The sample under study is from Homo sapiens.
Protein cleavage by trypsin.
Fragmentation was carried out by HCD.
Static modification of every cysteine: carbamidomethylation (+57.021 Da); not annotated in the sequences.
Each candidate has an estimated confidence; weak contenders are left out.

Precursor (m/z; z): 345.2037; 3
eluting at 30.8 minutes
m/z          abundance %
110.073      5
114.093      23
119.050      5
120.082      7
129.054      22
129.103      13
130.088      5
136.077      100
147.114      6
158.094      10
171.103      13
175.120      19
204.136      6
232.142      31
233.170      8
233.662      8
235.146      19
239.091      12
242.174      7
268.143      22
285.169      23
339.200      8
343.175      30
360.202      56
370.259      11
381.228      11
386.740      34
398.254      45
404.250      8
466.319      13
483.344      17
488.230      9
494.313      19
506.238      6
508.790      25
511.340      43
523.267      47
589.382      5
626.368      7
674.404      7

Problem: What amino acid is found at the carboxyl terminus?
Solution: Arginine, symbol R.

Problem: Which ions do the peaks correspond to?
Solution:
- y1, 175.120
- y2, 232.142
- y3, 360.202
- y4, 523.267
- b2, 285.169
- b3, 398.254
- b4, 511.340
- b5, 674.404
- y1-NH3, 158.094
- y3-NH3, 343.175
- y4-NH3, 506.238
- b2-NH3, 268.143
- b3-NH3, 381.228
- b4-NH3, 494.313
- a3, 370.259
- a4, 483.344
- p-H2O+++, 339.200
- imm(Y), 136.077

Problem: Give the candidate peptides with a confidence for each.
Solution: QRLIYQGR
Probability: 99%

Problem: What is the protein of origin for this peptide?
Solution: Large proline-rich protein BAG6 (BAG6, P46379), residues 57 to 64.

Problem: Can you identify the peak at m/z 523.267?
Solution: The identity of the m/z 523.267 peak is y4: the last 4 residues (YQGR), charge 1+.

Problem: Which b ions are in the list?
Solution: b2, b3, b4 and b5.

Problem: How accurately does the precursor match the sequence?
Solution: Referenced to the computed m/z of 345.2016, the error is +6.2 ppm.